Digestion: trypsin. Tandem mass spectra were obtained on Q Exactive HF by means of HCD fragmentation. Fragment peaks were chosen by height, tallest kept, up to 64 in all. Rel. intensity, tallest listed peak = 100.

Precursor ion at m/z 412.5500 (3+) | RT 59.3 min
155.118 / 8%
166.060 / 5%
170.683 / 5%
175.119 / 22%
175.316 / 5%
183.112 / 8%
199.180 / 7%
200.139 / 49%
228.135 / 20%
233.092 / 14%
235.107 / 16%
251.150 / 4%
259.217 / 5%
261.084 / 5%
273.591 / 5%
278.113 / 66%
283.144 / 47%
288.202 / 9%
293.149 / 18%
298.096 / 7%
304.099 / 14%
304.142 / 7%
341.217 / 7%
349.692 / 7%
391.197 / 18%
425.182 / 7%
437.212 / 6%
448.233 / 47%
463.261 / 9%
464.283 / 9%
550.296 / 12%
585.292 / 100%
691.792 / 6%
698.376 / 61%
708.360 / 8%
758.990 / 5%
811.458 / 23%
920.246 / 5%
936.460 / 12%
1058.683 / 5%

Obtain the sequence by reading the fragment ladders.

Precursor m/z 412.5500 at 3+ works out to 1234.628 Da neutral mass.

Reading from the C-terminal end, the y series starts at water plus a proton (19.018):
y1 175.119: +156.101 = R
y2 288.202: +113.083 = L/I
y3 448.233: +160.031 = C(+57.02)
y4 585.292: +137.059 = H
y5 698.376: +113.084 = L/I
y6 811.458: +113.082 = L/I
Last y -> MH+ (whole peptide): 424.18 = a gap (residues unknown)

Putting the steps together: (424.18 Da)LLHC[Carbamidomethyl]LR. This is not a full sequence. L stands for leucine or isoleucine, which have the same mass.

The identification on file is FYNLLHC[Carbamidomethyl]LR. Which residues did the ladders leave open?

424.18: FYN, 424.175 by calculation
Whole peptide: calculated 1234.628 Da, measured 1234.628.

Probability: 99%
Fragment ions:
- y1, 175.12
- y2, 288.20
- y3, 448.23
- y4, 585.29
- y4++, 293.15
- y5, 698.38
- y5++, 349.69
- y6, 811.46
- b3, 425.18
- a2, 283.14
- internal NL-CO, 200.14
- internal NL, 228.14
- internal LH, 251.15
- internal YN, 278.11
- internal HC[Carbamidomethyl], 298.10
- internal NLL, 341.22
- internal YNL, 391.20